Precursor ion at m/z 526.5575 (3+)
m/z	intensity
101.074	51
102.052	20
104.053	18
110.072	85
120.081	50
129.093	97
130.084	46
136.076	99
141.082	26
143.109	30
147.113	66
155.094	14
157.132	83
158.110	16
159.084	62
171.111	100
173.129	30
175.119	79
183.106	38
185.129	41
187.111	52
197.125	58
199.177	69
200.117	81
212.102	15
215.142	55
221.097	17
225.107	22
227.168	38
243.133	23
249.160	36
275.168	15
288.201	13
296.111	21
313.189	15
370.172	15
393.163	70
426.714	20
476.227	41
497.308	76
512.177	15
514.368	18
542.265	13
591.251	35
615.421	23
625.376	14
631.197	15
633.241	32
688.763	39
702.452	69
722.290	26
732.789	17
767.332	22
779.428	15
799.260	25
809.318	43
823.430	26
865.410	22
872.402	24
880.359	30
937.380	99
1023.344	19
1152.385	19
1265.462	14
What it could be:
1. IAQLESHC(+45.99)QEPC(+45.99)K, very high, 99%
Modified residues: methylthio (MMTS) blocking on C8 and methylthio (MMTS) blocking on C12
Calculated monoisotopic mass: 1576.6506 Da
Precursor error: +0.0 ppm
Explained intensity: 24%
Bonds covered: 9 of 12
Order taken from the database: S6-H7, C8-E10
Fragment annotation: 110.072: immonium H, 157.132: a2, 393.163: y3, 147.113: y1, 130.084: y1-NH3, 185.129: b2, 688.763: y11-NH3^2+, 633.241: y10^2+, 799.260: y6, 296.111: y2, 1152.385: y9, 1023.344: y8, 732.789: y12^2+, 512.177: y8^2+, 313.189: b3, 1265.462: y10

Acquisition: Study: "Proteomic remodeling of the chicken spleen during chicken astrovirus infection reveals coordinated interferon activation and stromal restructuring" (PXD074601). The sample material stems from Gallus gallus. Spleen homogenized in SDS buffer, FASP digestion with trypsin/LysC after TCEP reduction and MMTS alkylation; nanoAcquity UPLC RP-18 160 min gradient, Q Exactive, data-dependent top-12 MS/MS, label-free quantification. Experimental condition: strain: specific-pathogen-free White Leghorn; material: spleen; time: 4 days post-infection. enzyme=trypsin. Mass spectrometer used: Q Exactive.